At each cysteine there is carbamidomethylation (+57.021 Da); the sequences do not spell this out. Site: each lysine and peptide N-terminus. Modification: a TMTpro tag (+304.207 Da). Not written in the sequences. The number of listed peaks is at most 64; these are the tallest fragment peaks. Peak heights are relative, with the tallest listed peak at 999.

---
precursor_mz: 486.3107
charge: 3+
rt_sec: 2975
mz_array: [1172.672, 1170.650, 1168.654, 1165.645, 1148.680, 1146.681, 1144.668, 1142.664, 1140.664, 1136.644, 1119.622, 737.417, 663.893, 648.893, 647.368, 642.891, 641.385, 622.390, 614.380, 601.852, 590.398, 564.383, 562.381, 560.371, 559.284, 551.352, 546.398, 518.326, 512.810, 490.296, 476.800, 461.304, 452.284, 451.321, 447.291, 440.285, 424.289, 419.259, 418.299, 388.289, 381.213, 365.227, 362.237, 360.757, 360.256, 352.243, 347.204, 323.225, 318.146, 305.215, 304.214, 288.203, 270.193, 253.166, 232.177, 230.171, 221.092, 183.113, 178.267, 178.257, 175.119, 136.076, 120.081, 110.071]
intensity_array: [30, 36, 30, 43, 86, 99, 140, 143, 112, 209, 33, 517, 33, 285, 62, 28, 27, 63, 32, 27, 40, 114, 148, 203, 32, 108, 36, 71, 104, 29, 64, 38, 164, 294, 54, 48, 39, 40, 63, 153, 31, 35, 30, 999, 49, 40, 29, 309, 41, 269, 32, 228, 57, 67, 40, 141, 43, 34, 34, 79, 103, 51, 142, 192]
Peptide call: FVADLRK (confidence 99%)
Mods: only the fixed ones
Mass error: +3.0 ppm
Share of listed intensity explained: 39%
Bonds covered: 6 of 6
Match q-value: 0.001
Neutral mass: 1455.910 Da
Assignments:
| m/z | ion |
|---|---|
| 120.081 | F immonium |
| 304.214 | y2^2+ |
| 305.215 | intact tag |
| 352.243 | y3-NH3^2+ |
| 360.757 | y3^2+ |
| 424.289 | a1 |
| 451.321 | y1 |
| 452.284 | b1 |
| 551.352 | b2 |
| 590.398 | y2-NH3 |
| 622.390 | b3 |
| 737.417 | b4 |

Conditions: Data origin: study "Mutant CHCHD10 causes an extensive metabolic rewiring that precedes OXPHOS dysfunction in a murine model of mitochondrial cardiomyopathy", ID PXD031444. Species: Mus musculus. Conditions of this sample: material: heart. The proteins underwent trypsin digestion. Measured on Orbitrap Fusion Lumos (HCD).